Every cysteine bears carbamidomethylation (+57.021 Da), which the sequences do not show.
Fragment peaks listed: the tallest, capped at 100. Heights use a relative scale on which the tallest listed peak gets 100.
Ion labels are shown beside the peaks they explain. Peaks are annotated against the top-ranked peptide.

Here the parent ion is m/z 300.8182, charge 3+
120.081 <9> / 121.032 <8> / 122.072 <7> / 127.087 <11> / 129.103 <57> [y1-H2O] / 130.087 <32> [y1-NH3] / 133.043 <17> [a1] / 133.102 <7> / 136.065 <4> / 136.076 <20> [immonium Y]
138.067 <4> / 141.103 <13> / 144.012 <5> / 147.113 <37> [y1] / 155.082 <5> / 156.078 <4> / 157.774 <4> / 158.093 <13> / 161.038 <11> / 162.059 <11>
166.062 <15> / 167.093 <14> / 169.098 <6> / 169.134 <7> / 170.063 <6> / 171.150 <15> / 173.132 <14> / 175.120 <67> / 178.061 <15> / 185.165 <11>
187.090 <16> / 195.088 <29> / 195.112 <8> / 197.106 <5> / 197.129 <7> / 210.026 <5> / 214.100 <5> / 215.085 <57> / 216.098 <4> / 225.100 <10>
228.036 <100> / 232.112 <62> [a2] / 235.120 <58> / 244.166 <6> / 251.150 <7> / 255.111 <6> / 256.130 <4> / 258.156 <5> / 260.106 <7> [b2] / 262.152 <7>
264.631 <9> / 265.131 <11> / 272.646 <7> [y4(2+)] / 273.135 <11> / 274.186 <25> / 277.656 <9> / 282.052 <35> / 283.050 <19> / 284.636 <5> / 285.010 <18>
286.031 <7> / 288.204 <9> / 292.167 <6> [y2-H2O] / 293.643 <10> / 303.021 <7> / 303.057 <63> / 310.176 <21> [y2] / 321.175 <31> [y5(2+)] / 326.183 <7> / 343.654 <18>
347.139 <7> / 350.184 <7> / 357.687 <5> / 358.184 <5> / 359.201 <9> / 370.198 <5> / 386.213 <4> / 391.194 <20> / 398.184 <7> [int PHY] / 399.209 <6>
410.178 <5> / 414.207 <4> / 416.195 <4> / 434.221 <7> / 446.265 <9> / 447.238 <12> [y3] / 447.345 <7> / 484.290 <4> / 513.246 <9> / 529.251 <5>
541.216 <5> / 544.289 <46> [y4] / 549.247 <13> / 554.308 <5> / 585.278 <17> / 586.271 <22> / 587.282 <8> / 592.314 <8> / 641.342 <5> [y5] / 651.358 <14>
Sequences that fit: {"CVPPHYK": "firm, 99%"}
Modified residues: only the fixed ones; Calculated monoisotopic mass: 899.4324 Da; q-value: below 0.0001; Protein match: Mitochondrial import inner membrane translocase subunit Tim10 (TIMM10, P62072); Position in protein: 33-39; Taxon: Homo sapiens; Precursor neutral mass: 899.433 Da; Order not fixed by the main ion series: C1-V2

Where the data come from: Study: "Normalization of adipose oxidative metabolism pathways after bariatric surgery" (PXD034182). Derived from Homo sapiens. Protease used: trypsin. Measured on Q Exactive HF (HCD).